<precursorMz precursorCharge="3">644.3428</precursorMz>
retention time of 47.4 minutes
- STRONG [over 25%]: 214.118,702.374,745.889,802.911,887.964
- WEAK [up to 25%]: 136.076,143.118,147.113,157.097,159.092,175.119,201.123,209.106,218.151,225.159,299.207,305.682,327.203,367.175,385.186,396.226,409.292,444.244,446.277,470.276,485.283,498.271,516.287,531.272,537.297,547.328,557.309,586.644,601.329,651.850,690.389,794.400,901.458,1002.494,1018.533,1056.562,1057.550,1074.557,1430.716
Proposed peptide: GVGLNSTTQSVLSRPMQR - 99%
Modifications: none; Calculated mass: 1930.0054 Da; Error: +0.6 ppm; Backbone bonds with an ion: 11 of 17; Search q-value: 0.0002; Source protein: Roquin-1 (Rc3h1, Q4VGL6); Residues: 118-135; Precursor neutral mass: 1930.007 Da; Stretches of unproven order: G1-V2, S10-V11, L12-R14, P15-Q17
Peak assignments:
mz,ion
802.911,y14++
887.964,y16++
745.889,y13++
214.118,b3+
702.374,y12++
651.850,y11++
157.097,b2+
794.400,y14-NH3++
175.119,y1+
299.207,a4+
444.244,y7++
601.329,y10++
531.272,y4+
537.297,y9++
201.123,int LS
1056.562,y9-NH3+
327.203,b4+

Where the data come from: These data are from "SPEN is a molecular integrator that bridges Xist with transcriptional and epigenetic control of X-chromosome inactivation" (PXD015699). The biological source of the sample is Mus musculus. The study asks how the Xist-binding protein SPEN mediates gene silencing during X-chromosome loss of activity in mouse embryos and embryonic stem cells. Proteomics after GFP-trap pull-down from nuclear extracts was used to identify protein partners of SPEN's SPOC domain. Experimental condition: material: nuclear extract; extract: GFP-trap immunoprecipitate. The digestion used trypsin. How were the spectra acquired? On Q Exactive HF-X, using HCD.